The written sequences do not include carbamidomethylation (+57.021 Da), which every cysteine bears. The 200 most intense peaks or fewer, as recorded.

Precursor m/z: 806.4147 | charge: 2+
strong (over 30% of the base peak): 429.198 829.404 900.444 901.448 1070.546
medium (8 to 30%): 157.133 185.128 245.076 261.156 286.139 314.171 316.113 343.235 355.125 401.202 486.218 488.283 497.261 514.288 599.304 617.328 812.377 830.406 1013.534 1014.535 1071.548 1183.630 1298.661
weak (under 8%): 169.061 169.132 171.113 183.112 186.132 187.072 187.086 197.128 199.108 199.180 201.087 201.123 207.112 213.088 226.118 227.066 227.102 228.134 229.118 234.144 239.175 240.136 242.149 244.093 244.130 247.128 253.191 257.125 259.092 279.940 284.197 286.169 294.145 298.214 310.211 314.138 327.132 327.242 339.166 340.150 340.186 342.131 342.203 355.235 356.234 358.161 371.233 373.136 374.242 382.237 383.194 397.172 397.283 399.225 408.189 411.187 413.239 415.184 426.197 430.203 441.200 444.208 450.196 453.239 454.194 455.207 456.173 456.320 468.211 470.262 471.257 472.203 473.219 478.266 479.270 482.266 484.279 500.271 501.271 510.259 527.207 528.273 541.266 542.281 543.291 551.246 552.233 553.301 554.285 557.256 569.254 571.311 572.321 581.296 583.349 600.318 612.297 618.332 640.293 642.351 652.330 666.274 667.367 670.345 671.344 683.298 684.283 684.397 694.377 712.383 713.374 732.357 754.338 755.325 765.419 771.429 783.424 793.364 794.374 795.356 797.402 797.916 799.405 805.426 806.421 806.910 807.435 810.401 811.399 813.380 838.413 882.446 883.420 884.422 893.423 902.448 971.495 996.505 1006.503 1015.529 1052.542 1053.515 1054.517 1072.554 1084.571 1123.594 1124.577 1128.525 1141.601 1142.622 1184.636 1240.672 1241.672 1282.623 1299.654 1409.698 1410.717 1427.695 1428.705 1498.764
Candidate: IAEDLGIAPDENLNK
ID confidence: 0.99
Competing matches: -
Mods: none
Chemical formula: C69H114N18O26
Matched intensity: 71%
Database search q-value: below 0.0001
Source protein: Uncharacterized HIT-like protein aq_141 (aq_141, O66536)
Protein positions: 73-87
Taxon: Aquifex aeolicus
Measured neutral mass: 1610.815 Da
Assignments: 157.133 [a(2)+], 171.113 [int(LG)], 185.128 [b(2)+], 186.132 [b(2)+ isotope], 201.087 [int(AE)], 201.123 [int(DL-CO)], 213.088 [int(PD)], 227.066 [int(ED-H2O)], 228.134 [int(NL)], 229.118 [int(DL)], 242.149 [int(GIA)], 244.130 [y(2)-NH3+], 245.076 [int(ED)], 261.156 [y(2)+], 284.197 [int(LGI)], 286.139 [int(DLG)], 314.171 [b(3)+], 316.113 [int(AED)], 340.150 [int(EDL-H2O)], 342.131 [int(PDE)], 355.235 [int(LGIA)], 358.161 [int(EDL)], 374.242 [y(3)+], 399.225 [int(DLGI)], 401.202 [a(4)+], 411.187 [b(4)-H2O+], 415.184 [int(EDLG)], 429.198 [b(4)+], 430.203 [b(4)+ isotope], 456.173 [int(PDEN)], 471.257 [y(4)-NH3+], 488.283 [y(4)+], 514.288 [a(5)+], 542.281 [b(5)+], 569.254 [int(PDENL)], 571.311 [a(6)+], 581.296 [b(6)-H2O+], 599.304 [b(6)+], 617.328 [y(5)+], 618.332 [y(5)+ isotope], 683.298 [int(PDENLN)], 684.397 [a(7)+], 694.377 [b(7)-H2O+], 712.383 [b(7)+], 732.357 [y(6)+], 765.419 [b(8)-H2O+], 783.424 [b(8)+], 797.402 [precursor-H2O++], 811.399 [y(7)-H2O+], 812.377 [y(7)-NH3+], 813.380 [y(7)-NH3+ isotope], 829.404 [y(7)+], 830.406 [y(7)+ isotope], 883.420 [y(8)-NH3+], 884.422 [y(8)-NH3+ isotope], 900.444 [y(8)+], 901.448 [y(8)+ isotope], 902.448 [y(8)+ 2nd isotope], 996.505 [y(9)-NH3+], 1013.534 [y(9)+], 1014.535 [y(9)+ isotope], 1052.542 [y(10)-H2O+], 1053.515 [y(10)-NH3+], 1054.517 [y(10)-NH3+ isotope], 1070.546 [y(10)+], 1071.548 [y(10)+ isotope], 1072.554 [y(10)+ 2nd isotope], 1183.630 [y(11)+], 1184.636 [y(11)+ isotope], 1298.661 [y(12)+], 1299.654 [y(12)+ isotope], 1409.698 [y(13)-H2O+], 1427.695 [y(13)+], 1428.705 [y(13)+ isotope]
Another precursor seems to contribute: EGGEVQIEGEELPVK, charge 2, m/z 806.91; its peaks: 187.072 [b(2)+], 244.093 [b(3)+], 343.235 [y(3)+], 373.136 [b(4)+], 456.320 [y(4)+], 472.203 [b(5)+], 771.429 [y(7)+], 1240.672 [y(11)+]

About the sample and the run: Sample from Aquifex aeolicus. Shotgun proteomic profiling of the chemolithoautotrophic hyperthermophile Aquifex aeolicus grown on hydrogen, thiosulfate and CO2, to check which carbon fixation enzymes (reverse TCA cycle, putative Wood-Ljungdahl-like pathway) are produced. These two runs are duplicate total-protein extracts prepared with the S-Trap method; there is no experimental contrast. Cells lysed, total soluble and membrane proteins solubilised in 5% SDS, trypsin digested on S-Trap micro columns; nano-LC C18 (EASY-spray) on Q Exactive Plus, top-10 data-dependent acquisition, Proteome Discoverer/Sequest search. Experimental condition: strain: VF5; material: cells; medium: SME mineral medium with thiosulfate under H2/CO2; time: late exponential phase; extract: total protein extract (5% SDS), S-Trap digestion. The enzyme used for digestion was trypsin. Ions fragmented via HCD.